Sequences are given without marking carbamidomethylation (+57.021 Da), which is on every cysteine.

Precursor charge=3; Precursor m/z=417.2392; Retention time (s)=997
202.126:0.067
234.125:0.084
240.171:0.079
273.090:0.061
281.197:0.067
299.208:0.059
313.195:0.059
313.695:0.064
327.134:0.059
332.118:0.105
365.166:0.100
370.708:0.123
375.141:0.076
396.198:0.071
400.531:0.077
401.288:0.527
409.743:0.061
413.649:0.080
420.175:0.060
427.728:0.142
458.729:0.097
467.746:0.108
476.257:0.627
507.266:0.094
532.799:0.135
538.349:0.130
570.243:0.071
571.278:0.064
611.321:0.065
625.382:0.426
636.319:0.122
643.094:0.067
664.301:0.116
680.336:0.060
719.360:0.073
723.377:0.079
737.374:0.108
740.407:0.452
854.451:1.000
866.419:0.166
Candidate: GKLPNDSHLLR
Probability correct: 99%
Calculated mass: 1248.6939 Da
Share of listed intensity explained: 66%
Bonds covered: 7 of 10
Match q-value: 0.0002
Measured neutral mass: 1248.696 Da
Labelled peaks:
| m/z | ion |
|---|---|
| 401.288 | y3+ |
| 538.349 | y4+ |
| 625.382 | y5+ |
| 313.195 | y5++ |
| 740.407 | y6+ |
| 370.708 | y6++ |
| 854.451 | y7+ |
| 427.728 | y7++ |
| 476.257 | y8++ |
| 532.799 | y9++ |
| 299.208 | b3+ |
| 723.377 | y6-NH3+ |
| 467.746 | y8-NH3++ |
| 281.197 | b3-H2O+ |
| 327.134 | PND internal |

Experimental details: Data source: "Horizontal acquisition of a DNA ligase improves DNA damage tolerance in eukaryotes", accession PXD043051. Species: Adineta vaga. Sample details: material: whole animal soluble protein extract. Enzyme used for proteolysis: trypsin. Run on timsTOF Pro.